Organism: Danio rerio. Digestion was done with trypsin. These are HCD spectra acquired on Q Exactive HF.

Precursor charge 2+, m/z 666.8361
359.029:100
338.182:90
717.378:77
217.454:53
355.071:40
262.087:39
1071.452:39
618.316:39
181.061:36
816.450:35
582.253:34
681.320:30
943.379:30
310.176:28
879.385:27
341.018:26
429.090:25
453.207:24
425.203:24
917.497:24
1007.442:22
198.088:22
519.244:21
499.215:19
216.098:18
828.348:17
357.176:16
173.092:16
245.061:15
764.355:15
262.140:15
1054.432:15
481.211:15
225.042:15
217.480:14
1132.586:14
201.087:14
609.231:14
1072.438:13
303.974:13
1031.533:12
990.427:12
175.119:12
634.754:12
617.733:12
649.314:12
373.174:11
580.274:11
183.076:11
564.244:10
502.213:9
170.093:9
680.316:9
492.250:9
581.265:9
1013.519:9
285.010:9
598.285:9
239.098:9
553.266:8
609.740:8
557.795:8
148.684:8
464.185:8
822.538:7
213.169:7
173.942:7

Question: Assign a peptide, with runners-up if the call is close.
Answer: EATNTVVVQEDK (confidence 0.99)

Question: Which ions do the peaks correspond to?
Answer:
173.092,a_2
183.076,b_2-H2O
201.087,b_2
262.140,y_2
357.176,VQE internal
373.174,y_3-H2O
499.215,b_5-H2O
502.213,y_4-NH3
519.244,y_4
557.795,y_10-H2O(2+)
598.285,b_6-H2O
618.316,y_5
717.378,y_6
816.450,y_7
917.497,y_8
1013.519,y_9-H2O
1031.533,y_9
1132.586,y_10